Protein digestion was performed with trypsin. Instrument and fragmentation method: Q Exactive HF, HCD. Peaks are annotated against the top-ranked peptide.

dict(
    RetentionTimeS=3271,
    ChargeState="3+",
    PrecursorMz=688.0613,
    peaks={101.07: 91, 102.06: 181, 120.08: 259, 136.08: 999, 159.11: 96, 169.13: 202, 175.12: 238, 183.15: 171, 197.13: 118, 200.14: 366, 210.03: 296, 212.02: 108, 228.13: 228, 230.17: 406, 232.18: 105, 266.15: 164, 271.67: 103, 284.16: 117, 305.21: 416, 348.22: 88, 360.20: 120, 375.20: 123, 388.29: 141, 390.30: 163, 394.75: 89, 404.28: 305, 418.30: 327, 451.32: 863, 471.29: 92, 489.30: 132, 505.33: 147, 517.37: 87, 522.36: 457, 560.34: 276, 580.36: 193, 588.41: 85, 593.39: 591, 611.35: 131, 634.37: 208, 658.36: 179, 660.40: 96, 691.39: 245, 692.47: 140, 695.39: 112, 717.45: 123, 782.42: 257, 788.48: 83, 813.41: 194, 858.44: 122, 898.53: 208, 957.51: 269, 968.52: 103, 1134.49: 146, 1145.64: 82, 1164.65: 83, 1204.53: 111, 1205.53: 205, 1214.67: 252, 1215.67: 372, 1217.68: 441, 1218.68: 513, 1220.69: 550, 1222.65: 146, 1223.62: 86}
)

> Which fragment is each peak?
y1 451.32
y2 580.36
y3 695.39
y4 782.42
y6 968.52
y8 1164.65
b2 489.30
b3 560.34
b6 898.53
b2-18 471.29
immonium Q 101.07
immonium E 102.06
tag ion 305.21

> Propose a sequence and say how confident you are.
1) [TMTpro]-PSAQPLPVSVSDEK[TMTpro] (confidence 99%)

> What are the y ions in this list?
y1, y2, y3, y4, y6 and y8.

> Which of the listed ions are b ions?
b2, b3 and b6.